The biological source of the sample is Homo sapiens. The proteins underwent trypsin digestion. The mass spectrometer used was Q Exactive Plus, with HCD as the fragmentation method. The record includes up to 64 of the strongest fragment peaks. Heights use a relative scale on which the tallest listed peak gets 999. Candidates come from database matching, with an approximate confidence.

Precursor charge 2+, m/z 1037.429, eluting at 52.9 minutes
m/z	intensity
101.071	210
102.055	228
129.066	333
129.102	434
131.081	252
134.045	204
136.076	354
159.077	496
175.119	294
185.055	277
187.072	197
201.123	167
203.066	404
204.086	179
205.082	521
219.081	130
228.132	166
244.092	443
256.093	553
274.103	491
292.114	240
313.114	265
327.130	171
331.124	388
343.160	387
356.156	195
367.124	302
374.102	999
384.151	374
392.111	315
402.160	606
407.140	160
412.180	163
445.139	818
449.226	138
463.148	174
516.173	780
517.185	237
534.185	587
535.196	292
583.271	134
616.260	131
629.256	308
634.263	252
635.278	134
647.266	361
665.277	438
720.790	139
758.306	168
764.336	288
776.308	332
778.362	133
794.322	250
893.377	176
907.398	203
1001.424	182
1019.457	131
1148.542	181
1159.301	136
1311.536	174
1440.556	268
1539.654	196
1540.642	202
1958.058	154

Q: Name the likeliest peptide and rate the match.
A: EDM[Oxidation]AALEKDYEEVGADSAD [near certain]

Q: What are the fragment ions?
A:
* 134.05 = y1
* 205.08 = y2
* 292.11 = y3
* 407.14 = y4
* 535.20 = y6
* 634.26 = y7
* 1540.64 = y14
* 392.11 = b3
* 463.15 = b4
* 534.19 = b5
* 647.27 = b6
* 776.31 = b7
* 1311.54 = b11
* 1440.56 = b12
* 720.79 = b12++
* 1539.65 = b13
* 187.07 = y2-H2O
* 274.10 = y3-H2O
* 517.19 = y6-H2O
* 616.26 = y7-H2O
* 374.10 = b3-H2O
* 445.14 = b4-H2O
* 516.17 = b5-H2O
* 583.27 = b6-CH4SO
* 629.26 = b6-H2O
* 758.31 = b7-H2O
* 1001.42 = b9-H2O
* 102.06 = a1
* 101.07 = GA-CO internal
* 129.07 = GA internal
* 131.08 = SA-CO internal
* 159.08 = SA internal
* 185.06 = DS-H2O internal
* 203.07 = DS internal
* 219.08 = M[Oxidation]A internal
* 228.13 = VGA internal
* 244.09 = GAD internal
* 331.12 = GADS internal
* 343.16 = VGAD internal
* 136.08 = imm. Y